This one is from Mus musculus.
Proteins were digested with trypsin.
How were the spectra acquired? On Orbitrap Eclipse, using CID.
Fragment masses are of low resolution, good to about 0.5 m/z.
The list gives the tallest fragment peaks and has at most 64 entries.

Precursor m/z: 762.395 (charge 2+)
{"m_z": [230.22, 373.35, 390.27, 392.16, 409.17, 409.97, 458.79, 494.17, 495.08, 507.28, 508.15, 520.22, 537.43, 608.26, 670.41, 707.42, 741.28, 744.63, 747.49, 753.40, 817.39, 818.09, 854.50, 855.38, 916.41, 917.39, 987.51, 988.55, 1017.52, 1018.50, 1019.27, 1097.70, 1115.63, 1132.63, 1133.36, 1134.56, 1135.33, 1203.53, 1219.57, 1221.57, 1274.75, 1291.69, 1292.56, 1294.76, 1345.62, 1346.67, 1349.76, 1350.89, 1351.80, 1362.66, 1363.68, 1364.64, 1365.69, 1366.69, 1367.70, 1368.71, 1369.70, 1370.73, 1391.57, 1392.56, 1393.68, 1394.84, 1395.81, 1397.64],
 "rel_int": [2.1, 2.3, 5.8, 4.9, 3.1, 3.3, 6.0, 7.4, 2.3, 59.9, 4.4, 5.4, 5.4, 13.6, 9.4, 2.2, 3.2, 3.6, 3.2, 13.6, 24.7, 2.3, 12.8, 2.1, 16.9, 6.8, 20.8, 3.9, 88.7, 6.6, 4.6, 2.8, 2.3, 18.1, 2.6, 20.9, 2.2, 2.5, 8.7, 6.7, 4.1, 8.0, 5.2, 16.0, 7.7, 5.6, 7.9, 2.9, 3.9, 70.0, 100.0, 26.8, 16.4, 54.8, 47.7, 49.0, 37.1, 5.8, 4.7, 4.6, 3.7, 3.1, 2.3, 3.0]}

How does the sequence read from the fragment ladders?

For the precursor at m/z 762.395 in charge state 2+, the neutral mass is 1522.775 Da.

Series: y; read from: C-terminus; start: water plus a proton (19.018):
y ion 390.27: +371.25 = a gap that this step does not resolve
y ion 537.43: +147.16 = F
y ion 608.26: +70.83 = A
y ion 707.42: +99.16 = V
y ion 854.50: +147.08 = F
y ion 1017.52: +163.02 = Y
y ion 1132.63: +115.11 = D
Taking the last y ion from MH+ leaves 391.15 = S with the terminal +304.21

Reading the b ions from the N-terminus, with a proton (1.007) as the start:
b1 392.16: +391.15 = S with the terminal +304.21
b2 507.28: +115.12 = D
b3 670.41: +163.13 = Y
b4 817.39: +146.98 = F
b5 916.41: +99.02 = V
b6 987.51: +71.10 = A
b7 1134.56: +147.05 = F
b8 1221.57: +87.01 = S
b ion 1349.76: +128.19 = a mass that would fit Q, or A + G
Remainder from the last b ion to MH+ minus water: 156.01 = R

From these steps alone: (tmtpro)-SDYFVAFS[gap 128.19]R.

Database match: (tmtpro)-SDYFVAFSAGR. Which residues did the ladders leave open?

The gap of 128.19 is AG, calculated 128.059.
The peptide's calculated mass is 1522.774 Da.

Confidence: 99%
Assigned peaks:
- 390.27: y4
- 392.16: b1
- 507.28: b2
- 508.15: b2 13C
- 520.22: y5-NH3
- 537.43: y5
- 608.26: y6
- 670.41: b3
- 707.42: y7
- 753.40: prec-H2O 2+
- 817.39: b4
- 854.50: y8
- 855.38: y8 13C
- 916.41: b5
- 917.39: b5 13C
- 987.51: b6
- 988.55: b6 13C
- 1017.52: y9
- 1018.50: y9 13C
- 1132.63: y10
- 1134.56: b7
- 1203.53: b8-H2O
- 1221.57: b8
- 1274.75: b9-H2O
- 1349.76: b10
- 1350.89: b10 13C